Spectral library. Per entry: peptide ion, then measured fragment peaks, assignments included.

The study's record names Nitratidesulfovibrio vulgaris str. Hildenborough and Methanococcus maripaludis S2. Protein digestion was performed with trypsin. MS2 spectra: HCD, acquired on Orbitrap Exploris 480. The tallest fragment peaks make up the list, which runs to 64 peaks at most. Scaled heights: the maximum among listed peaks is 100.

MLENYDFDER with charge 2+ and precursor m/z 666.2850
101.071 [3%]
102.055 [5%] (E immonium)
104.053 [22%] (M immonium)
110.071 [4%]
120.081 [5%] (F immonium)
120.831 [3%]
129.066 [2%]
129.102 [12%]
136.076 [11%] (Y immonium)
143.118 [4%]
147.113 [3%]
155.082 [2%]
171.113 [2%]
172.116 [19%]
175.119 [12%] (y1+)
183.114 [2%]
197.129 [2%]
200.139 [3%]
215.140 [6%] (internal LE-CO)
216.099 [4%] (internal EN-CO)
217.137 [100%] (a2+)
226.083 [4%] (internal EN-H2O)
243.135 [6%] (internal LE)
244.094 [4%] (internal EN)
245.132 [28%] (b2+)
304.162 [41%] (y2+)
357.178 [3%] (internal LEN)
374.175 [8%] (b3+)
389.147 [2%]
419.188 [7%] (y3+)
441.140 [3%]
443.196 [2%]
471.188 [2%] (b4-NH3+)
488.217 [2%] (b4+)
504.173 [2%]
566.258 [26%] (y4+)
606.263 [2%]
633.877 [5%]
634.855 [7%]
651.280 [2%] (b5+)
657.354 [2%]
681.285 [34%] (y5+)
755.736 [2%]
756.074 [2%]
844.349 [30%] (y6+)
857.423 [2%]
874.477 [3%]
883.499 [2%]
885.499 [2%]
941.365 [7%] (y7-NH3+)
945.503 [2%]
958.392 [50%] (y7+)
1046.564 [3%]
1052.416 [2%]
1069.425 [14%] (y8-H2O+)
1070.413 [14%] (y8-NH3+)
1071.401 [4%]
1087.435 [77%] (y8+)
1098.405 [8%]
1099.393 [3%]
1183.477 [2%]
1200.519 [15%] (y9+)
1211.473 [2%]
1268.701 [2%]
Confidence: 99%

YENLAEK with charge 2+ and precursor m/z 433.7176
102.055 [4%] (E immonium)
110.072 [4%]
119.050 [3%]
120.081 [3%]
129.102 [21%] (y1-H2O+)
130.086 [8%] (y1-NH3+)
136.064 [2%]
136.076 [100%] (Y immonium)
143.118 [3%]
147.044 [8%]
147.113 [14%] (y1+)
169.134 [2%]
171.114 [2%]
173.130 [2%]
175.119 [8%]
183.113 [2%]
197.130 [3%]
200.140 [5%] (internal NL-CO)
201.088 [2%] (internal AE)
202.087 [3%]
218.150 [2%]
228.134 [8%] (internal NL)
233.165 [2%]
234.147 [2%]
240.136 [3%]
244.095 [4%] (internal EN)
258.145 [8%] (y2-H2O+)
259.158 [2%]
265.119 [31%] (a2+)
268.132 [3%]
274.188 [2%]
276.155 [8%] (y2+)
277.119 [2%]
279.174 [4%]
293.113 [12%] (b2+)
299.172 [5%] (internal NLA)
300.182 [5%]
311.172 [4%]
329.186 [2%] (y3-H2O+)
339.166 [4%] (internal ENL-H2O)
340.176 [7%]
347.193 [16%] (y3+)
357.178 [3%] (internal ENL)
382.211 [3%]
403.232 [4%]
407.157 [5%] (b3+)
410.204 [3%]
415.203 [5%]
428.215 [6%] (internal ENLA)
459.292 [2%]
460.280 [8%] (y4+)
465.240 [2%]
472.251 [5%]
502.298 [3%]
557.287 [6%]
574.320 [41%] (y5+)
585.330 [2%]
599.354 [8%]
685.353 [10%] (y6-H2O+)
686.341 [4%] (y6-NH3+)
703.363 [41%] (y6+)
742.350 [3%]
753.392 [4%]
781.384 [9%]
Confidence: 99%